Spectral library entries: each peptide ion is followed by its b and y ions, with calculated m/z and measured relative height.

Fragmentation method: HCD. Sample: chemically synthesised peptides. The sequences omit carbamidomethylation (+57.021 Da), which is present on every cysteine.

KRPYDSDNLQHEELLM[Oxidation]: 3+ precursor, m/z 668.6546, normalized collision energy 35
166.053;1000 [y1],
279.137;190 [y2],
285.203;80 [b2],
488.728;20 [b8++],
545.270;40 [b9++],
609.299;60 [b10++],
660.346;120 [b5],
677.829;180 [b11++],
742.350;360 [b12++],
806.871;610 [b13++],
862.405;110 [b7],
863.413;260 [b14++],
919.955;40 [b15++],
976.448;70 [b8],
1089.532;70 [b9],
1217.591;170 [b10]

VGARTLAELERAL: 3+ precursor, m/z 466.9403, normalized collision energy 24
132.102;60 [y1],
157.097;50 [b2],
203.139;30 [y2],
299.687;30 [b6++],
301.187;110 [y5++],
335.206;40 [b7++],
359.240;70 [y3],
365.708;20 [y6++],
399.727;100 [b8++],
401.227;30 [y7++],
456.269;30 [b9++],
485.283;20 [b5],
488.283;350 [y4],
586.343;20 [y10++],
598.367;130 [b6],
598.841;20 [b11++],
601.367;360 [y5],
621.862;180 [y11++],
634.359;30 [b12++],
650.373;1000 [y12++],
669.404;200 [b7],
730.409;190 [y6],
798.447;200 [b8],
801.446;80 [y7]

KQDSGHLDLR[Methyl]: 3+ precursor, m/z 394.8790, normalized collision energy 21
189.135;60 [y1],
257.161;20 [b2],
265.668;30 [y4++],
302.219;1000 [y2],
327.154;650 [b6++],
334.198;230 [y5++],
362.709;70 [y6++],
372.188;140 [b3],
383.696;100 [b7++],
406.225;540 [y7++],
417.246;570 [y3],
441.209;370 [b8++],
463.738;670 [y8++],
516.241;130 [b5],
527.767;880 [y9++],
530.330;710 [y4],
653.300;190 [b6],
724.410;20 [y6],
811.442;30 [y7]

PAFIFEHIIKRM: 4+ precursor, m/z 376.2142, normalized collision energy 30
169.097;890 [b2],
266.499;70 [y6+++],
306.159;140 [y2],
316.166;890 [b3],
358.536;50 [y8+++],
399.244;1000 [y6++],
421.713;30 [b7++],
429.250;160 [b4],
434.254;350 [y3],
463.766;350 [y7++],
537.300;700 [y8++],
547.338;760 [y4],
593.842;250 [y9++],
660.423;690 [y5],
667.376;50 [y10++],
797.481;170 [y6],
926.524;80 [y7]

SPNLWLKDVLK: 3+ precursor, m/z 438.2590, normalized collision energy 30
147.113;1000 [y1],
185.092;770 [b2],
260.197;570 [y2],
301.697;50 [y5++],
359.265;350 [y3],
451.279;130 [y7++],
474.292;1000 [y4],
507.821;170 [y8++],
564.842;150 [y9++],
602.387;70 [y5],
613.369;170 [y10++],
715.471;200 [y6],
901.551;240 [y7],
954.504;60 [b8],
1014.635;110 [y8]

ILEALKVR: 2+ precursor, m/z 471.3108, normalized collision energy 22
175.119;70 [y1],
227.175;400 [b2],
274.187;60 [y2],
356.218;110 [b3],
358.227;360 [y6++],
402.282;130 [y3],
414.769;430 [y7++],
427.255;80 [b4],
515.366;130 [y4],
540.339;30 [b5],
586.404;280 [y5],
715.446;1000 [y6],
767.503;30 [b7],
828.530;150 [y7]

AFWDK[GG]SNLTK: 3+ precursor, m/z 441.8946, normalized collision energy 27
147.113;200 [y1],
219.113;310 [b2],
248.160;250 [y2],
361.245;110 [y3],
402.732;100 [y6++],
405.192;20 [b3],
460.246;170 [y7++],
475.287;120 [y4],
520.219;20 [b4],
553.285;1000 [y8++],
562.320;400 [y5],
626.820;160 [y9++],
804.457;190 [y6],
919.484;320 [y7]

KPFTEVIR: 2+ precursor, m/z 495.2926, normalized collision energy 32
175.119;100 [y1],
226.155;80 [b2],
288.203;20 [y2],
373.223;20 [b3],
387.271;50 [y3],
431.245;320 [y7++],
516.314;60 [y4],
617.362;310 [y5],
702.382;20 [b6],
764.430;420 [y6],
815.466;10 [b7],
861.483;1000 [y7]

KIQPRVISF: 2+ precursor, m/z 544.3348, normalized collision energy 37
166.086;300 [y1],
242.186;70 [b2],
253.118;180 [y2],
312.203;50 [b5++],
361.737;20 [b6++],
370.245;60 [b3],
418.279;20 [b7++],
461.795;20 [b8++],
621.372;70 [y5],
623.399;30 [b5],
718.425;1000 [y6],
722.467;40 [b6],
835.551;60 [b7],
846.483;950 [y7],
922.583;20 [b8],
959.567;670 [y8]